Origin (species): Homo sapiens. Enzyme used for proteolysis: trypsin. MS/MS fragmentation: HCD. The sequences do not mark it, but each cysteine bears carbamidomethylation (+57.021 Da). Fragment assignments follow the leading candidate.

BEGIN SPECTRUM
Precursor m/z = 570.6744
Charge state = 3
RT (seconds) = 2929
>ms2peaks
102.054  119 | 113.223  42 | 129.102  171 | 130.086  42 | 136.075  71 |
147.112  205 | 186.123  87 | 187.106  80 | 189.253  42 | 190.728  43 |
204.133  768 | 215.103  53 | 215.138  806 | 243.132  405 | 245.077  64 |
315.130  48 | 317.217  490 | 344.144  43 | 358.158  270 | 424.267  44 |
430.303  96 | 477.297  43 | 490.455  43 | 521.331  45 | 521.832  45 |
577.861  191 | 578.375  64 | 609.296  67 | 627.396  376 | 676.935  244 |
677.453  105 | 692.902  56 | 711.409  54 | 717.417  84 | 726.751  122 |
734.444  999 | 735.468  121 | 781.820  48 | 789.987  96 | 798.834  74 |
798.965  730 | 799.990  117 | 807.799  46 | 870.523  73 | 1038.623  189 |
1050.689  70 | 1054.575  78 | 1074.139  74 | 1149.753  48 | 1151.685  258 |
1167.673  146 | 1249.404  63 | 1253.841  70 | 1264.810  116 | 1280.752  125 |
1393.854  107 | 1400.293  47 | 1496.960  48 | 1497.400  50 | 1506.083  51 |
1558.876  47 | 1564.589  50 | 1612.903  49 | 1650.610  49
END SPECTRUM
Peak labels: E immonium at 102.054 | y1-H2O at 129.102 | y1-NH3 at 130.086 | y1 at 147.112 | y2-H2O at 186.123 | y2-NH3 at 187.106 | y2 at 204.133 | int(DV) at 215.103 | a2 at 215.138 | b2 at 243.132 | int(ED) at 245.077 | y3 at 317.217 | int(EDV) at 344.144 | b3 at 358.158 | y4 at 430.303 | y10^2+ at 577.861 | y11^2+ at 627.396 | y12^2+ at 676.935 | y13^2+ at 734.444 | y14^2+ at 798.965
Matches:
1. LEDVVIDRNLLILGK: 99%
Modifications: none
Elemental formula: C77H136N20O23
Error: -4.3 ppm
Intensity explained: 65%
Bond coverage: 9 of 14